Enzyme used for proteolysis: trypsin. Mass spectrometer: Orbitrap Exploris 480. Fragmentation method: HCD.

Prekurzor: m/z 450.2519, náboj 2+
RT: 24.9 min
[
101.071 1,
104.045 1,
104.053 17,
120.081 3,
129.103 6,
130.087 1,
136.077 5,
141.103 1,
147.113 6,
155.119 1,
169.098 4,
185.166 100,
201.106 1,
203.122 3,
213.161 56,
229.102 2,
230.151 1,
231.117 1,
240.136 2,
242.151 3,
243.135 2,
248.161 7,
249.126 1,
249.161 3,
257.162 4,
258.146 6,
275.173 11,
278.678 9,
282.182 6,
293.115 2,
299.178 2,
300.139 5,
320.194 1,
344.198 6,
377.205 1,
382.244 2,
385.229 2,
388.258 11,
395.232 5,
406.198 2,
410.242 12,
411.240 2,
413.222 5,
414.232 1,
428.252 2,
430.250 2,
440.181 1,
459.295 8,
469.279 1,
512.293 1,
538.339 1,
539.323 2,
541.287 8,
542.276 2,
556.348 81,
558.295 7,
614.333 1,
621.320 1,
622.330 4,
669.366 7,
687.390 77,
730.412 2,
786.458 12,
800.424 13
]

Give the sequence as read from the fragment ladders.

Converting the precursor at m/z 450.2519 (2+) to neutral mass gives 898.489 Da.

Series: y; read from: C-terminus; start: water plus a proton (19.018):
y1 147.113: +128.095 = K
y2 248.161: +101.048 = T
y3 395.232: +147.071 = F
y4 558.295: +163.063 = Y
y6 800.424: +242.129 = a gap, perhaps E + L/I, or K + N
Whole peptide (MH+) minus the last y ion: 99.07 = V

These singly charged ions give only part of the sequence: V(242.129 Da)YFTK.

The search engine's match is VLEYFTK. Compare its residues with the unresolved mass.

- LE: calculated 242.127, observed 242.129
Its calculated mass is 898.480 Da, and the precursor gives 898.489.

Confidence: 0.99
Fragment annotation:
120.081  imm(F)
129.103  y1-H2O
130.087  y1-NH3
136.077  imm(Y)
147.113  y1
185.166  a2
213.161  b2
230.151  y2-H2O
248.161  y2
395.232  y3
406.198  internal LEY
440.181  internal EYF
558.295  y4
800.424  y6
Probable second peptide in the scan: LVMPALQK (2+), giving y2 275.173, y3 388.258, y4 459.295, b5 512.293, y5 556.348, y6 687.390, y7 786.458